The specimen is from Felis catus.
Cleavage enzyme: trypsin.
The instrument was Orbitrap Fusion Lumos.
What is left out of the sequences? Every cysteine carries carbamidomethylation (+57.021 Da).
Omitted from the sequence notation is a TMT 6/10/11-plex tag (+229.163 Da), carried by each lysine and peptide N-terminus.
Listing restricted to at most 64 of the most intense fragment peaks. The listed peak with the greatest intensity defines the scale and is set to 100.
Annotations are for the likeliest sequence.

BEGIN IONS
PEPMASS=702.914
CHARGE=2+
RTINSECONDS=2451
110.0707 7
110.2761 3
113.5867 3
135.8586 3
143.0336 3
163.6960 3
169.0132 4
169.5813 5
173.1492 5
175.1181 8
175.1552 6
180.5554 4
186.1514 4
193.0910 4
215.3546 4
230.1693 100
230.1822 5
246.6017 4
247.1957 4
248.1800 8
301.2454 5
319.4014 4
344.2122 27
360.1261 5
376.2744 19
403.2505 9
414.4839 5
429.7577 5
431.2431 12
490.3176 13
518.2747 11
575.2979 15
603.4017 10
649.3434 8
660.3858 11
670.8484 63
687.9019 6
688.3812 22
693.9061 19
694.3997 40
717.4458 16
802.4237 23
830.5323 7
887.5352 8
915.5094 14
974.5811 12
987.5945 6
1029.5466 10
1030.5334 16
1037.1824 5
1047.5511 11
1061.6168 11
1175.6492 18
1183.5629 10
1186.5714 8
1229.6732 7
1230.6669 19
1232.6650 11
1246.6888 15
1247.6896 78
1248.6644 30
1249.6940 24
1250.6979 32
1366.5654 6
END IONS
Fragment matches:
m/z 230.1693: whole tag
m/z 344.2122: b1
m/z 376.2744: y1
m/z 403.2505: a2
m/z 431.2431: b2
m/z 490.3176: y2
m/z 518.2747: b3
m/z 575.2979: b4
m/z 603.4017: y3
m/z 660.3858: a5
m/z 688.3812: b5
m/z 693.9061: p-H2O++
m/z 694.3997: p-NH3++
m/z 717.4458: y4
m/z 802.4237: b6
m/z 830.5323: y5
m/z 915.5094: b7
m/z 974.5811: y7
m/z 1029.5466: b8
m/z 1061.6168: y8
Leading candidate: NSSGLNLNK [very strong]
Molecular formula: C54[13C]8H107N15[15N]2O19
Calculated mass: 1403.8138 Da
Bonds covered: 8 of 8
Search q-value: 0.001
Observed mass: 1403.813 Da
Termini: one end was not made by the enzyme